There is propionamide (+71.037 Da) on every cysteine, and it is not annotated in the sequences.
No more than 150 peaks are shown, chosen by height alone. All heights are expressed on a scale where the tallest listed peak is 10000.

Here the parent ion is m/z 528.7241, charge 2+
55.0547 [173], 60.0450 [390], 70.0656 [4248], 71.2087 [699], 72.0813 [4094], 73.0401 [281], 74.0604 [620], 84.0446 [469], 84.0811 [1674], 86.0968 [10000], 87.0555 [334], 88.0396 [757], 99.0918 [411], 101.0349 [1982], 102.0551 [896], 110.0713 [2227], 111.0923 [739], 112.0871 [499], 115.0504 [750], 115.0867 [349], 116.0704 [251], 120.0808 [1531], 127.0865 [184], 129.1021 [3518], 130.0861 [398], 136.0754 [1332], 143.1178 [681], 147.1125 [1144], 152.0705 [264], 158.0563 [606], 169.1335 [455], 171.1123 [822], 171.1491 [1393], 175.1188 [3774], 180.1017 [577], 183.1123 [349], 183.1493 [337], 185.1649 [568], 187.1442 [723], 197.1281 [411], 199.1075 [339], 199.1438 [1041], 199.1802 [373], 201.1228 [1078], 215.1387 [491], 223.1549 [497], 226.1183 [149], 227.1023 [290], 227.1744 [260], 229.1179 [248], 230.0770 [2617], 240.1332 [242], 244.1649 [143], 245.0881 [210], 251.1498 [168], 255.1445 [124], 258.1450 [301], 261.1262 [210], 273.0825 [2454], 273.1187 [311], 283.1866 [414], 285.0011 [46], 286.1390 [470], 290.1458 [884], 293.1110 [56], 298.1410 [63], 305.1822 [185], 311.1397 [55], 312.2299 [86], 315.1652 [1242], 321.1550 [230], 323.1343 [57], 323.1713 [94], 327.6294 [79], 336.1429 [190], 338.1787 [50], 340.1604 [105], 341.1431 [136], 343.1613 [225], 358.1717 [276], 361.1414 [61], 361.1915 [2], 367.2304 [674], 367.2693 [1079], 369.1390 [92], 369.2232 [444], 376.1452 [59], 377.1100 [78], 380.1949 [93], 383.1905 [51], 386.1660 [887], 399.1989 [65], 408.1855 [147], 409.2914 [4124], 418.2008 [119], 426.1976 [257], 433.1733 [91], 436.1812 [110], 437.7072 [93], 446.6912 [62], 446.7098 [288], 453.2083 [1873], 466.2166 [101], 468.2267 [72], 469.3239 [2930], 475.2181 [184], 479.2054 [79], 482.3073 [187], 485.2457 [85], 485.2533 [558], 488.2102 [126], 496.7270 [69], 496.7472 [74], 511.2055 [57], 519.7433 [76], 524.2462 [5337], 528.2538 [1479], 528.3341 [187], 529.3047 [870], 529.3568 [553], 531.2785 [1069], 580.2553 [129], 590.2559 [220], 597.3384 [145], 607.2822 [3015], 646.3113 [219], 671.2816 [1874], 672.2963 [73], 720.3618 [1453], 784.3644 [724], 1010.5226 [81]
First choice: (carb)-GGDLM(ox)AYDR, 85%
Formula: C42H65N13O17S; Precursor mass error: -0.5 ppm; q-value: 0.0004; Organism: Homo sapiens; Order taken from the database: none
Fragment assignments: {"86.0968": "imm. L/I", "524.2462": "y4", "175.1188": "y1", "607.2822": "y5-CH4SO", "273.0825": "b3", "101.0349": "b1", "671.2816": "y5", "453.2083": "y3", "720.3618": "y6-CH4SO", "136.0754": "imm. Y", "386.1660": "b4", "290.1458": "y2", "88.0396": "imm. D", "784.3644": "y6", "158.0563": "b2", "112.0871": "imm. R-NH3", "286.1390": "int GDL", "273.1187": "y2-NH3", "73.0401": "a1", "358.1717": "a4", "245.0881": "a3", "336.1429": "y5^2", "436.1812": "y3-NH3", "433.1733": "int GDLM(ox)", "327.6294": "y5-NH3^2", "496.7270": "precursor-CH4SO^2"}

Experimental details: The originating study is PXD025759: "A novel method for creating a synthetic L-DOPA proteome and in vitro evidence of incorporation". Species of origin: Homo sapiens. Experimental condition: strain: SH-SY5Y; material: cell lysate tryptic digest (pooled, untreated cells); treatment: tyrosinase conversion; dose: tyrosinase:peptide 1:1. The digesting enzyme was trypsin. The instrument was Q Exactive.